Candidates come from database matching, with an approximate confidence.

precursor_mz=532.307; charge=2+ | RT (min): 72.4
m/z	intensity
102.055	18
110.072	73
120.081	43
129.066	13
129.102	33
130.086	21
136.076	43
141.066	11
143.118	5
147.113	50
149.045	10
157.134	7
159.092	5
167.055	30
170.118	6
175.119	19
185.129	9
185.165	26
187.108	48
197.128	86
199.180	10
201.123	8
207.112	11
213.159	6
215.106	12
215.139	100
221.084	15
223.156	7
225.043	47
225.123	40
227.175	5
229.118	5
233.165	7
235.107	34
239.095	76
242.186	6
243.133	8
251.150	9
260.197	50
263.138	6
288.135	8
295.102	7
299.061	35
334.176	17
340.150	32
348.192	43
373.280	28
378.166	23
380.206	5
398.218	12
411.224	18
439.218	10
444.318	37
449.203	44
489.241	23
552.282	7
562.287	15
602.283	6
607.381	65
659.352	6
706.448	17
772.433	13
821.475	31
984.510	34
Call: ELDVYALLK
Est. probability: 0.99
Next best: none
PTMs: none
Chemical formula: C50H82N10O15
Monoisotopic mass: 1062.5961 Da
Intensity explained: 46%
Bonds covered: 7 of 8
Assignments: 102.055 [a1] | 129.102 [y1-H2O] | 130.086 [y1-NH3] | 136.076 [Y immonium] | 147.113 [y1] | 215.139 [a2] | 225.123 [b2-H2O] | 242.186 [y2-H2O] | 243.133 [b2] | 260.197 [y2] | 334.176 [internal-VYA] | 340.150 [b3-H2O] | 348.192 [internal-YAL] | 373.280 [y3] | 378.166 [internal-DVY] | 439.218 [b4-H2O] | 444.318 [y4] | 449.203 [internal-DVYA] | 602.283 [b5-H2O] | 607.381 [y5] | 706.448 [y6] | 821.475 [y7]

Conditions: The biological material was derived from Drosophila melanogaster. Peptides were produced with trypsin as the protease. Instrument used: Q Exactive. Fragmentation used: HCD.